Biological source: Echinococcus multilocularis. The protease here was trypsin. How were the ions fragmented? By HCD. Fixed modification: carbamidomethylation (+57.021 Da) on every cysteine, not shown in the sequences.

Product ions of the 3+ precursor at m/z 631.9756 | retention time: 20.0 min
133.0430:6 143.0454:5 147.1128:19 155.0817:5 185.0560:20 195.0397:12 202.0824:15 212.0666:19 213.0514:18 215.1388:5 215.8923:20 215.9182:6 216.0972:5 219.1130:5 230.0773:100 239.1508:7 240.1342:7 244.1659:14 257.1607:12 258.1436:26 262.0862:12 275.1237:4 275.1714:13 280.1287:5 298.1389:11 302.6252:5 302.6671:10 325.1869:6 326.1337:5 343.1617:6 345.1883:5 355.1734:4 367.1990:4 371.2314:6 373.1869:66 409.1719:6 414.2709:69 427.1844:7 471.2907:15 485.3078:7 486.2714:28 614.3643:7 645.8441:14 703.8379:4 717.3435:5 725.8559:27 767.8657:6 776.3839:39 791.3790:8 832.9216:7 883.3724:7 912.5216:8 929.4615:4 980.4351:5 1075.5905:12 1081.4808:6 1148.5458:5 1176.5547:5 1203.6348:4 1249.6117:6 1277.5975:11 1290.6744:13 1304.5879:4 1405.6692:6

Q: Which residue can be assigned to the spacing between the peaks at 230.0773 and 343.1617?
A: The spacing comes out at 113.0844. That corresponds to leucine or isoleucine (L/I), residue mass 113.0841.

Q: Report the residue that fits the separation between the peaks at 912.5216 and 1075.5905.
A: A difference of 163.0689 is observed; it matches tyrosine (Y), residue mass 163.0633.

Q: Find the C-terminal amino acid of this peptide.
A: K = lysine.

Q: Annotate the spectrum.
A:
147.1128	y1 +K
275.1714	y2 +Q
471.2907	y4 +PV
912.5216	y8
1075.5905	y9 +Y
1290.6744	y11 +SQ
645.8441	y11^2
725.8559	y12^2 +C
776.3839	y13^2 +T
832.9216	y14^2 +I
230.0773	b2 +DN
343.1617	b3 +I
257.1607	y2-H2O
258.1436	y2-NH3
717.3435	y12-NH3^2
767.8657	y13-NH3^2
212.0666	b2-H2O
213.0514	b2-NH3
326.1337	b3-NH3
427.1844	b4-NH3
202.0824	a2
215.1388	internal IT
216.0972	internal SQ
262.0862	internal TC
325.1869	internal PVQ
133.0430	immonium C(cam)

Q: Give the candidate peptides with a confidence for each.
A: DNITCSQYSRPTPVQK
Match confidence: firm, 99%

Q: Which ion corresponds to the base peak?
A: The peak at m/z 230.0773 comes from b2, that is, the first 2 residues (DN), charge 1+.